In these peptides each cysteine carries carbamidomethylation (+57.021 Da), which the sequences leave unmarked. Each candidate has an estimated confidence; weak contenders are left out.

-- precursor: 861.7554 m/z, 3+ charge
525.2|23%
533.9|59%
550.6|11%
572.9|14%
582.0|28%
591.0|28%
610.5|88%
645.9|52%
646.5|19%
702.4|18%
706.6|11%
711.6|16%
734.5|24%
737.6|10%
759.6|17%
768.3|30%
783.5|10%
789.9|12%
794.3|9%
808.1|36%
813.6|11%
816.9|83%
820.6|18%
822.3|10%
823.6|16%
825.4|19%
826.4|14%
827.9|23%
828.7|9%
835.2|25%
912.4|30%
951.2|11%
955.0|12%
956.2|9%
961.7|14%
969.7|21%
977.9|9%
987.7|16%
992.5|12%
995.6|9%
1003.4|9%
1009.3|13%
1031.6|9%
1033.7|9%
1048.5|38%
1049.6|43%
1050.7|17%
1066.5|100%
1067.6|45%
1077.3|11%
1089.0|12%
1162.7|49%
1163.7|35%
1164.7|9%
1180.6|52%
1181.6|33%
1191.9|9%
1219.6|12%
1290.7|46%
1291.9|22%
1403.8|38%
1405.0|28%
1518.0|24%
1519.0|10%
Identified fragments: y(8) at 825.4; y(9) +S at 912.4; y(11) +PG at 1066.5; y(11)^2 at 533.9; y(12) +N at 1180.6; y(12)^2 at 591.0; y(15)^2 +GAI at 711.6; b(7) at 734.5; b(9) +EW at 1049.6; b(10) +I at 1162.7; b(12) +GA at 1290.7; b(12)^2 at 645.9; b(13) +I at 1403.8; b(14) +N at 1518.0; b(14)^2 at 759.6; b(15)^2 +P at 808.1; b(20)^2 at 987.7; y(11)-18 at 1048.5; b(9)-18 at 1031.6; b(10)^2 or y(12)-18^2 at 582.0; b(11)^2 or y(5) at 610.5; b(13)^2 or y(15)-18^2 at 702.4; y(7) or y(16)^2 at 768.3; b(9)+i at 1050.7; y(11)+i at 1067.6; b(10)+i at 1163.7; y(12)+i at 1181.6; b(12)+i at 1291.9; b(13)+i at 1405.0; b(14)+i at 1519.0
ID: [-17.0265]-QRPGQALEWIGAINPGSGGTGYNEK (confidence 99%)
Modified residues: cyclisation to pyroglutamate on the N-terminus
Theoretical neutral mass: 2582.2514 Da
Backbone bonds with an ion: 10 of 24
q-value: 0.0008
Observed mass: 2582.244 Da
Residues the ladder does not order: Q1-L7, E8-W9, G11-A12, G18-T20, G21-K25

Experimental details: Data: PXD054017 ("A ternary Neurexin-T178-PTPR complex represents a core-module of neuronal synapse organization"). The study's record names Mus musculus and Rattus norvegicus. Sample details: material: brain membrane fraction; treatment: affinity purification with anti-NLGN3; method: Orbitrap Elite, CID top10. The peptides result from digestion with trypsin. Ion dissociation was performed by CID. Fragment tolerance: 0.5 m/z.